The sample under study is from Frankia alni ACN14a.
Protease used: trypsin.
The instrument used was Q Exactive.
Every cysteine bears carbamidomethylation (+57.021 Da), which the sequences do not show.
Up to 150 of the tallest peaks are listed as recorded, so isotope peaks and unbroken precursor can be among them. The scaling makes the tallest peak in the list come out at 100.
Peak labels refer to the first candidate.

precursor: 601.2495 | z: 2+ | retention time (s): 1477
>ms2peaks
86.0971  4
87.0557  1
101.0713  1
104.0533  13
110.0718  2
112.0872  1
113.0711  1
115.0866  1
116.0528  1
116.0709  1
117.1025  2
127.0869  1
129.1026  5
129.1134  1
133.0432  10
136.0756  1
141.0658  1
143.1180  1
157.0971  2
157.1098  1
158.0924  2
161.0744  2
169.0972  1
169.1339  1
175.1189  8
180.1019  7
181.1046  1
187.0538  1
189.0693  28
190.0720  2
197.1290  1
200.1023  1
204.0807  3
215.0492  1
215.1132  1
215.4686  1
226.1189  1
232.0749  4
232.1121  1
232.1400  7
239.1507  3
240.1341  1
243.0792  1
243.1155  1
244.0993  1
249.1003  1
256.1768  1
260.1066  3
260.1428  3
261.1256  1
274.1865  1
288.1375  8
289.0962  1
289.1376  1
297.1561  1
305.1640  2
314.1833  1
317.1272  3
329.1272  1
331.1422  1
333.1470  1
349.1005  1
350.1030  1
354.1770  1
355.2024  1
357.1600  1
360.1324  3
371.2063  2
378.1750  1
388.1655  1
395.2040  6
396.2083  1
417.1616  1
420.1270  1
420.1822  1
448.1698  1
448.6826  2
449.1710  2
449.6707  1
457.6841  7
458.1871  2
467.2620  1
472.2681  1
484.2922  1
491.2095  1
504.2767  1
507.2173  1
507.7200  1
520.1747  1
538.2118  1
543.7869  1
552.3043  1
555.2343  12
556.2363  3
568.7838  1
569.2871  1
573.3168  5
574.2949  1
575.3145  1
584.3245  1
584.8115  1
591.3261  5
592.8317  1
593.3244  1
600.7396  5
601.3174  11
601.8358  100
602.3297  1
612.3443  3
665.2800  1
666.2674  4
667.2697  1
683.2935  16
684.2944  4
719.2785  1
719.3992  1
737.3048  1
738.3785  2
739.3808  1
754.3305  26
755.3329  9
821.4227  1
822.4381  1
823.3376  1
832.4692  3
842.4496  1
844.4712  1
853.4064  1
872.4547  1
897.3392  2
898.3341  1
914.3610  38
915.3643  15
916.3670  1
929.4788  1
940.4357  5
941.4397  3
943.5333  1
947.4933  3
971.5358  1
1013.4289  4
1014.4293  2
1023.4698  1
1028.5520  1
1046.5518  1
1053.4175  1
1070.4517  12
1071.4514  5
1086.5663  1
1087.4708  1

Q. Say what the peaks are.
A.
y1 +R 175.1189
y2 +G 232.1400
y3 +Y 395.2040
y4 +C 555.2343
y5 +Q 683.2935
y6 +A 754.3305
y7 +C 914.3610
y7(2+) 457.6841
y8 +V 1013.4289
y8(2+) 507.2173
y9 +G 1070.4517
b2 +MG 189.0693
b3 +V 288.1375
b4 +C 448.1698
y1-H2O 157.1098
y1-NH3 158.0924
y2-NH3 215.1132
y3-NH3 378.1750
y4-NH3 538.2118
y5-NH3 666.2674
y6-NH3 737.3048
y7-NH3 897.3392
y7-NH3(2+) 449.1710
y9-NH3 1053.4175
a2 161.0744
a3 260.1428
int(GV-CO) 129.1026
int(GV) 157.0971
int(AQ) 200.1023
int(CA-CO) 204.0807
int(CA) 232.0749
int(VC-CO) 232.1121
int(VC) 260.1066
int(QC) 289.0962
int(GVC) 317.1272
int(VCA) 331.1422
int(CAQ) 360.1324
int(GVCA) 388.1655
Imm-Q 101.0713
Imm-M 104.0533
Imm-R-NH3 112.0872
Imm-R 129.1134
Imm-C(cam) 133.0432
Imm-Y 136.0756
b2 13C 190.0720
b3 13C 289.1376
y3 13C 396.2083
y7-NH3(2+) 13C 449.6707
y7(2+) 13C 458.1871
y8(2+) 13C 507.7200
y4 13C 556.2363
y5-NH3 13C 667.2697
y5 13C 684.2944
y6 13C 755.3329
y7 13C 915.3643
y7 13C2 916.3670
y8 13C 1014.4293
y9 13C 1071.4514

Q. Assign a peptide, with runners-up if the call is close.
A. MGVCAQCYGR
ID confidence: 0.99
Probable co-eluting peptide: VRDLQPYVGR, charge 2, m/z 601.84; its peaks: b2 256.1768, b3 371.2063, y5 591.3261, b5 612.3443, y7 832.4692, y8 947.4933, b8 971.5358, b9 1028.5520